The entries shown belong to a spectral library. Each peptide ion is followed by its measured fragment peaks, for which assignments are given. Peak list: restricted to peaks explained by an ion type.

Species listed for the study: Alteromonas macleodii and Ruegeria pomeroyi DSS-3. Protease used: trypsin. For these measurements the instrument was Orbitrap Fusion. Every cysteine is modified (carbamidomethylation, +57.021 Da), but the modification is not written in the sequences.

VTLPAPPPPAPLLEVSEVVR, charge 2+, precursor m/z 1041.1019
167.12 2 int(PP-CO)
169.10 11 int(PA)
175.12 4 y1+
183.11 6 b2-H2O+
183.15 2 int(LP-CO)
195.11 9 int(PP)
197.13 3 int(TL-H2O)
201.12 3 b2+
211.14 3 int(LP)
215.14 2 int(TL)
229.12 2 int(EV)
266.15 8 int(PAP)
282.18 4 int(LPA)
296.20 11 b3-H2O+
363.20 3 int(PAPP)
411.26 2 b4+
703.41 65 y13++
751.93 35 y14++
800.46 90 y15++
800.96 100 y15++ isotope
1140.66 8 y10+
1308.75 8 y12+
1309.76 11 y12+ isotope
1405.81 24 y13+
1502.86 23 y14+
1503.86 23 y14+ isotope
1599.91 38 y15+
1670.93 4 y16+
1671.93 7 y16+ isotope
1767.99 8 y17+
Assignment confidence: confident